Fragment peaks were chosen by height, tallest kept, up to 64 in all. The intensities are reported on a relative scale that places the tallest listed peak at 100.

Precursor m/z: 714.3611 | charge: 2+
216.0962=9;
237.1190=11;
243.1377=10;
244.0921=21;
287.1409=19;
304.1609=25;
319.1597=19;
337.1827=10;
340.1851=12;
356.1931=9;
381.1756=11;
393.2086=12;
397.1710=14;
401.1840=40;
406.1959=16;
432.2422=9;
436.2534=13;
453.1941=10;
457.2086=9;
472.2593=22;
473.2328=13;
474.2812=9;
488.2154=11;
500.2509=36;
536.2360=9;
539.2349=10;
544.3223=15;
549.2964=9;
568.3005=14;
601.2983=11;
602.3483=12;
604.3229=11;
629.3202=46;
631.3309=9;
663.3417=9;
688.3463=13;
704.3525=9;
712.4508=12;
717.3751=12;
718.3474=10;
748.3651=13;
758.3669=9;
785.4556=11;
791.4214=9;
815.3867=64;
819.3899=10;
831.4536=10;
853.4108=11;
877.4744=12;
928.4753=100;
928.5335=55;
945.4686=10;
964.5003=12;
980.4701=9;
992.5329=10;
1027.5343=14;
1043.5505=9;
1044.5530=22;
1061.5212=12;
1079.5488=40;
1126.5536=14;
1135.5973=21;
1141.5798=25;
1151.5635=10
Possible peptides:
#1 (+26.02)-IM(+15.99)NVLGEPIDER - 90%
PTMs: an acetaldehyde adduct on the N-terminus and oxidation on M2
Monoisotopic mass: 1426.7126 Da
Intensity explained: 39%
Backbone bonds with an ion: 7 of 11
Precursor neutral mass: 1426.708 Da
Residues whose order the peaks leave open: I1-M2, P8-D10, E11-R12
Peak assignments:
216.0962=9 <none>;
237.1190=11 <none>;
243.1377=10 <none>;
244.0921=21 <none>;
287.1409=19 <b2+>;
304.1609=25 <y2+>;
319.1597=19 <none>;
337.1827=10 <none>;
340.1851=12 <internal EPI>;
356.1931=9 <none>;
381.1756=11 <none>;
393.2086=12 <none>;
397.1710=14 <none>;
401.1840=40 <b3+>;
406.1959=16 <none>;
432.2422=9 <none>;
436.2534=13 <b4-CH4SO+>;
453.1941=10 <none>;
457.2086=9 <none>;
472.2593=22 <a4+>;
473.2328=13 <none>;
474.2812=9 <none>;
488.2154=11 <none>;
500.2509=36 <b4+>;
536.2360=9 <none>;
539.2349=10 <none>;
544.3223=15 <none>;
549.2964=9 <none>;
568.3005=14 <none>;
601.2983=11 <none>;
602.3483=12 <none>;
604.3229=11 <none>;
629.3202=46 <y5+>;
631.3309=9 <none>;
663.3417=9 <none>;
688.3463=13 <none>;
704.3525=9 <none>;
712.4508=12 <none>;
717.3751=12 <none>;
718.3474=10 <none>;
748.3651=13 <none>;
758.3669=9 <y6+>;
785.4556=11 <none>;
791.4214=9 <none>;
815.3867=64 <y7+>;
819.3899=10 <none>;
831.4536=10 <none>;
853.4108=11 <none>;
877.4744=12 <none>;
928.4753=100 <y8+>;
928.5335=55 <none>;
945.4686=10 <none>;
964.5003=12 <none>;
980.4701=9 <none>;
992.5329=10 <none>;
1027.5343=14 <y9+>;
1043.5505=9 <none>;
1044.5530=22 <none>;
1061.5212=12 <none>;
1079.5488=40 <none>;
1126.5536=14 <none>;
1135.5973=21 <none>;
1141.5798=25 <y10+>;
1151.5635=10 <none>

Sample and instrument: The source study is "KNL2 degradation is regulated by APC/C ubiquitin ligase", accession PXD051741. Source species: Arabidopsis thaliana. Sample details: extract: IgG bead affinity purification, in-gel tryptic digest. Digestion was done with trypsin. Analysis was carried out on maXis.